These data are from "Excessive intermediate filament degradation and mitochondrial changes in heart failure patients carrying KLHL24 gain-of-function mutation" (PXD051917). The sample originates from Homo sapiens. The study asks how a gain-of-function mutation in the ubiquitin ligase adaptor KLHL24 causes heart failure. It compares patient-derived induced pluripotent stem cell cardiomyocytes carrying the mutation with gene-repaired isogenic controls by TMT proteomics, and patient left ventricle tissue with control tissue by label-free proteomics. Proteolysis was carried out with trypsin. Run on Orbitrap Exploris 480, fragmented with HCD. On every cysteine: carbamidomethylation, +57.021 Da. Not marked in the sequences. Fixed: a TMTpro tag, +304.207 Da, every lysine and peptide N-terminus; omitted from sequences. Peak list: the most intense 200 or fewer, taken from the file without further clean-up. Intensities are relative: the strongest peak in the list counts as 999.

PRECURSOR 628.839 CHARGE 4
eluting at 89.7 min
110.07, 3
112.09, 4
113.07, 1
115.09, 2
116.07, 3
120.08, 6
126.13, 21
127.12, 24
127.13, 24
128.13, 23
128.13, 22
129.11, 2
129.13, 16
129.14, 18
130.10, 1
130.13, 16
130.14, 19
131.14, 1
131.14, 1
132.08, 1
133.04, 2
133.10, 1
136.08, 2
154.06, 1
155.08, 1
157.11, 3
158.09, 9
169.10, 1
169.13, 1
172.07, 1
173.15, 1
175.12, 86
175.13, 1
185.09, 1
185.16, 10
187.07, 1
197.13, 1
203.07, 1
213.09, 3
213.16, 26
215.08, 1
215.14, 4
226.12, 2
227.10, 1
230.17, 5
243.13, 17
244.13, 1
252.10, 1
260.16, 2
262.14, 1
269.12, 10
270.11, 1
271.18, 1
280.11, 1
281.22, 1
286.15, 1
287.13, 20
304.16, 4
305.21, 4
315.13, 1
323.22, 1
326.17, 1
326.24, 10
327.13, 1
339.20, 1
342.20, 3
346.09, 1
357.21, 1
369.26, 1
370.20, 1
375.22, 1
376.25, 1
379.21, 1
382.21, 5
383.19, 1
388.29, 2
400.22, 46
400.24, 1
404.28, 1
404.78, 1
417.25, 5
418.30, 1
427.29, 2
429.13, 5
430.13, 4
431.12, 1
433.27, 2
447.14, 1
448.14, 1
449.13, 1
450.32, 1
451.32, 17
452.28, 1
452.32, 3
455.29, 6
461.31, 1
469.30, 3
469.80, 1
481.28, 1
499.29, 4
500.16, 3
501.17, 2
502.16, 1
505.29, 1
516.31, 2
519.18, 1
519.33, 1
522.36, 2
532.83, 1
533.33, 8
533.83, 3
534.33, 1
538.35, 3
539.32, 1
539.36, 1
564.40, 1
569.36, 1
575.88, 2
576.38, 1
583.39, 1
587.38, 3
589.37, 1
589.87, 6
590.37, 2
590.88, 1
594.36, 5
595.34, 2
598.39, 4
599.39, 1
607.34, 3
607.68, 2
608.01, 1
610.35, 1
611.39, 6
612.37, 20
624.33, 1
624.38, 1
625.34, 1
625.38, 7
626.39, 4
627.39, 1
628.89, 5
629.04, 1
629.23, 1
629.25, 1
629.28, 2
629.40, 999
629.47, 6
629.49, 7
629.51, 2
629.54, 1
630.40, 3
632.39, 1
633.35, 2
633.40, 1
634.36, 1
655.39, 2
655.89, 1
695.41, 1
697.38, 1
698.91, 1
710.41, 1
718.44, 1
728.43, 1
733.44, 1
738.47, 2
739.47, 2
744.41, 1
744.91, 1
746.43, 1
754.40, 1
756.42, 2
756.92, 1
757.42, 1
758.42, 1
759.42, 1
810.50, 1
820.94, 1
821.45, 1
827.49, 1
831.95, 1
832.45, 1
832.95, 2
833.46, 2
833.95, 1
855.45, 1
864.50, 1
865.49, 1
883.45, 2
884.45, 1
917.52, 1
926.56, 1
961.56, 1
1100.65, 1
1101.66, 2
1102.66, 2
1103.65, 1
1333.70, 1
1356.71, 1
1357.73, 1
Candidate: KAEQLMSDENCFK [very likely, 90%]
Modified residues: only the fixed ones
Formula: C90[13C]21H181N21[15N]6O33S2
Calculated monoisotopic mass: 2511.3283 Da
Intensity explained: 15%
Backbone bonds with an ion: 11 of 12
Protein: Paired amphipathic helix protein Sin3a (SIN3A, Q96ST3)
Precursor neutral mass: 2511.327 Da
Stretches of unproven order: A2-E3
What each peak is:
| m/z | ion |
|---|---|
| 120.08 | immonium F |
| 126.13 | reporter ion |
| 127.12 | reporter ion |
| 127.13 | reporter ion |
| 128.13 | reporter ion |
| 128.13 | reporter ion |
| 129.13 | reporter ion |
| 129.14 | reporter ion |
| 130.13 | reporter ion |
| 130.14 | reporter ion |
| 131.14 | reporter ion |
| 131.14 | reporter ion |
| 133.04 | immonium C(cam) |
| 305.21 | cleaved tag |
| 369.26 | b1(2+) |
| 451.32 | y1 |
| 452.32 | y1+i |
| 469.30 | b3(2+) |
| 469.80 | b3(2+)+i |
| 533.33 | b4(2+) |
| 533.83 | b4(2+)+i |
| 534.33 | b4(2+)+2i |
| 589.87 | b5(2+) |
| 590.37 | b5(2+)+i |
| 590.88 | b5(2+)+2i |
| 598.39 | y2 |
| 599.39 | y2+i |
| 655.39 | b6(2+) |
| 655.89 | b6(2+)+i |
| 698.91 | b7(2+) |
| 756.42 | b8(2+) |
| 756.92 | b8(2+)+i |
| 757.42 | b8(2+)+2i |
| 758.42 | y3 |
| 759.42 | y3+i |
| 820.94 | b9(2+) |
| 821.45 | b9(2+)+i |